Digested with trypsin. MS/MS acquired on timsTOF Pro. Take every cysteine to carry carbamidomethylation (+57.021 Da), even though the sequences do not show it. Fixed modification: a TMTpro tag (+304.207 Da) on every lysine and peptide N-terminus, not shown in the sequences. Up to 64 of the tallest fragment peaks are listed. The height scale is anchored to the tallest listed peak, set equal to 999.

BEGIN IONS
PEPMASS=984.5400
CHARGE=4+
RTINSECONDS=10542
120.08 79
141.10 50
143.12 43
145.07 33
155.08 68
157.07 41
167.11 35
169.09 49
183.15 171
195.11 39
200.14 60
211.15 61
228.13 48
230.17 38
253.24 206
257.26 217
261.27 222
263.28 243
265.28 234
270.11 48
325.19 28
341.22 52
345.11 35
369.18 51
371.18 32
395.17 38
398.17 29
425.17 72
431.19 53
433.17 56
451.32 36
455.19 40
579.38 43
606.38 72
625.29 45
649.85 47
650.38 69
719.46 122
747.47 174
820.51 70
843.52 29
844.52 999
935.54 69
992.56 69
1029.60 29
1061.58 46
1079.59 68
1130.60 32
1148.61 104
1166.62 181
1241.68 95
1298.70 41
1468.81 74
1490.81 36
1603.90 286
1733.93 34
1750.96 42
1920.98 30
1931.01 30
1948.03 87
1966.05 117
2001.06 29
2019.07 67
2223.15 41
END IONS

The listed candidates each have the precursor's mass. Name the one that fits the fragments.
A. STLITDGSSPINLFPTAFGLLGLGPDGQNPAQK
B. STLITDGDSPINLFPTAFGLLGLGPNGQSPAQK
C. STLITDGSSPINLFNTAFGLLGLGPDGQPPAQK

(C)
Matched b and y ions per candidate: 13 for A, 8 for B and 20 for C.

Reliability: confident, 99%
Labelled peaks: 451.32 -> y1 +K, 579.38 -> y2 +Q, 747.47 -> y4 +PA, 844.52 -> y5 +P, 1029.60 -> y7 +GQ, 1241.68 -> y9 +PD, 1298.70 -> y10 +G, 649.85 -> y10^2, 1468.81 -> y12 +GL, 606.38 -> b3 +STL, 719.46 -> b4 +I, 820.51 -> b5 +T, 935.54 -> b6 +D, 992.56 -> b7 +G, 1079.59 -> b8 +S, 1166.62 -> b9 +S, 1490.81 -> b12 +PIN, 1603.90 -> b13 +L, 1750.96 -> b14 +F, 1966.05 -> b16 +NT, 1061.58 -> b8-H2O, 1148.61 -> b9-H2O, 1733.93 -> b14-NH3, 1948.03 -> b16-H2O, 2019.07 -> b17-H2O, 2223.15 -> b19-H2O, 155.08 -> internal GP, 183.15 -> internal PI-CO, 195.11 -> internal PP, 211.15 -> internal PI, 228.13 -> internal IN, 270.11 -> internal GPD, 325.19 -> internal PIN, 341.22 -> internal INL, 398.17 -> internal PDGQ, 120.08 -> imm F